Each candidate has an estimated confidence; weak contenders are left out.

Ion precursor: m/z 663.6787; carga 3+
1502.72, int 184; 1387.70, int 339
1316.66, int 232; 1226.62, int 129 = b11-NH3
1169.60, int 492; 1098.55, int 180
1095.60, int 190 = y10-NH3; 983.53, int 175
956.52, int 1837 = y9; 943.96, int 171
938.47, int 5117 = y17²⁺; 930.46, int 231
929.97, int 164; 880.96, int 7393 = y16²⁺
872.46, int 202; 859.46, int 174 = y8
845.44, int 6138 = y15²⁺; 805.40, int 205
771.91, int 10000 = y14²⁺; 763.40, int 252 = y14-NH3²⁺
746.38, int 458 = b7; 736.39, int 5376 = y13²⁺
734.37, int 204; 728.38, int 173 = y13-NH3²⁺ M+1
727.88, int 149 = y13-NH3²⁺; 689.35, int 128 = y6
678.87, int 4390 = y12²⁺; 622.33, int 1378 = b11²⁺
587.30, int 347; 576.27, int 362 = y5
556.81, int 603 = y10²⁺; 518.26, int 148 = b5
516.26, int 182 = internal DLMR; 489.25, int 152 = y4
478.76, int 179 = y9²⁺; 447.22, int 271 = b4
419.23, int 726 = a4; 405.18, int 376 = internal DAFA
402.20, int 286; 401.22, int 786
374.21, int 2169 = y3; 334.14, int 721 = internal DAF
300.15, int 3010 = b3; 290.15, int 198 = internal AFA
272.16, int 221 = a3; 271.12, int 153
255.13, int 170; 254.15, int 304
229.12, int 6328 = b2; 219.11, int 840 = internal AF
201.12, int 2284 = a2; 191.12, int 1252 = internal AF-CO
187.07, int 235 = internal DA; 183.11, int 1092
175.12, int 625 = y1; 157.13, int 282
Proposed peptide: LDAFADLMRPLGLSDQAR (99%)
Mods: none
Molecular formula: C86H141N25O27S
Theoretical neutral mass: 1988.0149 Da
Precursor error: -0.3 ppm
Share of listed intensity explained: 91%
Bond coverage: 16 of 17
Neutral mass: 1988.014 Da
Order taken from the database: Q16-A17

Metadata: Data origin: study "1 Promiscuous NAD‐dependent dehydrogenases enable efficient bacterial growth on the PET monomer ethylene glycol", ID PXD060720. The sample under study is from Paracoccus denitrificans SD1. enzyme=trypsin. MS2 spectra: HCD, acquired on Orbitrap Exploris 480.